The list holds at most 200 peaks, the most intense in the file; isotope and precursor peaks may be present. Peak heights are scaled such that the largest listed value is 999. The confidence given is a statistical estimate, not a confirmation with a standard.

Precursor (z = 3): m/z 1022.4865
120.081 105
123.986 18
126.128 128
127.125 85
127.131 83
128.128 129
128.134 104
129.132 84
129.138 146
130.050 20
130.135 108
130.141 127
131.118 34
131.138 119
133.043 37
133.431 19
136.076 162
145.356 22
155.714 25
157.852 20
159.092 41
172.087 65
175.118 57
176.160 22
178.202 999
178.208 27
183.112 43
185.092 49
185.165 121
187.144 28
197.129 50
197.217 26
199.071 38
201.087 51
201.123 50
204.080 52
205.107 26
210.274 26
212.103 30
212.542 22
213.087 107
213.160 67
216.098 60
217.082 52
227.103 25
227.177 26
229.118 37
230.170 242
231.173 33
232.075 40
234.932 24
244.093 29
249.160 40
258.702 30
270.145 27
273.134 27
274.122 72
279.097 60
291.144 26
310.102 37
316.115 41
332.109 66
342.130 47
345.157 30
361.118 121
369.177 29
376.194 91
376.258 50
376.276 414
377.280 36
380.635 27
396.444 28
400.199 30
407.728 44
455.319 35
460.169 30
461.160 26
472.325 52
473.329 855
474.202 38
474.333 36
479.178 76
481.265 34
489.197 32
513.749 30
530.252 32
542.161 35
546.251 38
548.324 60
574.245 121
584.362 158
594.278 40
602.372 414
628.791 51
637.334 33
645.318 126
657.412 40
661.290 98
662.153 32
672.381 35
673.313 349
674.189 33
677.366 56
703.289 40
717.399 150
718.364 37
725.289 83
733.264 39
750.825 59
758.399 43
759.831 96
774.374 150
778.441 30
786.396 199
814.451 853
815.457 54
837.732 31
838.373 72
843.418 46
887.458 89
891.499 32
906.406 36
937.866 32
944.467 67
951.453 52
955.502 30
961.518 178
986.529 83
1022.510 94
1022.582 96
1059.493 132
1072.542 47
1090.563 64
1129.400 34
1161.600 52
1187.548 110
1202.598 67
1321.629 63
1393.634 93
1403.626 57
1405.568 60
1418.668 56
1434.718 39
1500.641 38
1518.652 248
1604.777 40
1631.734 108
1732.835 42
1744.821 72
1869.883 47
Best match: LC[Carbamidomethyl]YHVLGTDQSEDILC[Carbamidomethyl]AEFPDEPK[TMT6plex]
Probability: 0.99
Lower-ranked matches: -
Monoisotopic mass: 3064.4361 Da
Error: +0.5 ppm
Matched intensity: 67%
Cleavages seen: 20 of 23
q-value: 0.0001
Fragment annotation: immonium F 120.081 | reporter 126.128 | reporter 127.125 | reporter 127.131 | reporter 128.128 | reporter 128.134 | reporter 129.132 | reporter 129.138 | reporter 130.135 | reporter 130.141 | reporter 131.138 | immonium C(cam) 133.043 | immonium Y 136.076 | int PD-CO 185.092 | int VL-CO 185.165 | int TD-H2O 199.071 | int AE 201.087 | int DI-CO 201.123 | int C[Carbamidomethyl]A-CO 204.080 | int PD 213.087 | int VL 213.160 | int QS 216.098 | int TD 217.082 | int EP 227.103 | int IL 227.177 | int DI 229.118 | tag ion 230.170 | tag ion isotope 231.173 | int C[Carbamidomethyl]A 232.075 | int DQ 244.093 | b2 274.122 | int SED 332.109 | int PDE 342.130 | int LC[Carbamidomethyl]A 345.157 | int C[Carbamidomethyl]AE 361.118 | y1 376.276 | y1 isotope 377.280 | int YHV 400.199 | y5++ 407.728 | y2-H2O 455.319 | int DQSE 460.169 | int C[Carbamidomethyl]YH 461.160 | y2 473.329 | int LC[Carbamidomethyl]AE 474.202 | y2 isotope 474.333 | y6++ 481.265 | int EFPD 489.197 | b9++ 530.252 | a4 546.251 | b4 574.245 | y3-H2O 584.362 | b10++ 594.278 | y3 602.372 | b11-H2O++ 628.791 | a5 645.318 | b5 673.313 | y4 717.399 | b13-H2O++ 750.825 | a6 758.399 | b13++ 759.831 | b6 786.396 | y5 814.451 | y5 isotope 815.457 | b7 843.418 | b8 944.467 | y6 961.518 | b9 1059.493 | y7-H2O 1072.542 | y7 1090.563 | y8 1161.600 | b10 1187.548 | y9 1321.629 | b12 1403.626 | y10 1434.718 | b13-H2O 1500.641 | b13 1518.652 | b14 1631.734 | b15 1744.821

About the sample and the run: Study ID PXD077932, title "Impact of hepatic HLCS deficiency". The sample was prepared from Mus musculus. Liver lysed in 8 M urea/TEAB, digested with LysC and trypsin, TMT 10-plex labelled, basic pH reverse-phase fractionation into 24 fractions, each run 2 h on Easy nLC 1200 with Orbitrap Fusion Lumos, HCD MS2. Sample conditions: run type: fraction series; material: liver; genotype: Hlcs floxed; time: 24 h fasted; tmt mix: eGFP-injected control and iCre-injected Hlcs liver knockout; fraction: 19. Proteins were proteolysed with trypsin. How were the spectra acquired? On Orbitrap Fusion Lumos, using HCD.